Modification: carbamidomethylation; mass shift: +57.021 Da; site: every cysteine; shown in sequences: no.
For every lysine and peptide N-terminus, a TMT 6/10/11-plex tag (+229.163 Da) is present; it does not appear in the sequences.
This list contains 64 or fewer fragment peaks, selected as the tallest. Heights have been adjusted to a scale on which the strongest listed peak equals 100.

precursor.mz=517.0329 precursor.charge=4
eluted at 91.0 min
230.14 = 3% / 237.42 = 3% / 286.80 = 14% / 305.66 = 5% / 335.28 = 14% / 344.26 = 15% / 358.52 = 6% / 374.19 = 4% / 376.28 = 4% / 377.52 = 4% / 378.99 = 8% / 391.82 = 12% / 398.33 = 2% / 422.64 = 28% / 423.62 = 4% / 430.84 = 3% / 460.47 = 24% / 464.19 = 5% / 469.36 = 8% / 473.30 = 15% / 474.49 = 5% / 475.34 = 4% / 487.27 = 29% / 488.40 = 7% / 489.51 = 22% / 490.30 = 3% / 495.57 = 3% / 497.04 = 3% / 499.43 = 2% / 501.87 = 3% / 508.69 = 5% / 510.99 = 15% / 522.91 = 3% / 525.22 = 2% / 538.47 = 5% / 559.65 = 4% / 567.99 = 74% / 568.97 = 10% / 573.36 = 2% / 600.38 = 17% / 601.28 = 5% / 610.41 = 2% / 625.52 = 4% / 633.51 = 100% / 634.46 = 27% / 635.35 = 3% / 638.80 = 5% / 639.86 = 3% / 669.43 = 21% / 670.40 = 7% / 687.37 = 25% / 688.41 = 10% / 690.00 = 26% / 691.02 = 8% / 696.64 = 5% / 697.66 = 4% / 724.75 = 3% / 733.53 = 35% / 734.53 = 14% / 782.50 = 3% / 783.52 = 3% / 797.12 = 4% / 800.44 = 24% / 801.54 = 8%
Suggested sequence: QEISIMNCLHHPK (confidence 99%)
Monoisotopic mass: 2064.1014 Da; Error: +0.5 ppm; Bonds covered: 9 of 12; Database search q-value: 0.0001; Protein match: Myosin light chain kinase, smooth muscle (MYLK, Q15746); Position in protein: 1508-1520; Taxon: Homo sapiens; Measured neutral mass: 2064.102 Da
Peak identities: y1 = 376.28, y8(3+) = 422.64, y9(3+) = 460.47, y2 = 473.30, y2 iso1 = 474.49, b2 = 487.27, b2 iso1 = 488.40, y10(3+) = 489.51, y6(2+) = 510.99, y7(2+) = 567.99, b3 = 600.38, b3 iso1 = 601.28, y3 = 610.41, y8(2+) = 633.51, b4-H2O = 669.43, b4 = 687.37, b4 iso1 = 688.41, y9(2+) = 690.00, y10(2+) = 733.53, b5 = 800.44, b5 iso1 = 801.54

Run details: The biological material was derived from Homo sapiens. Protein cleavage by trypsin. Acquisition: CID on Orbitrap Fusion. Fragment m/z values are accurate only to about 0.5.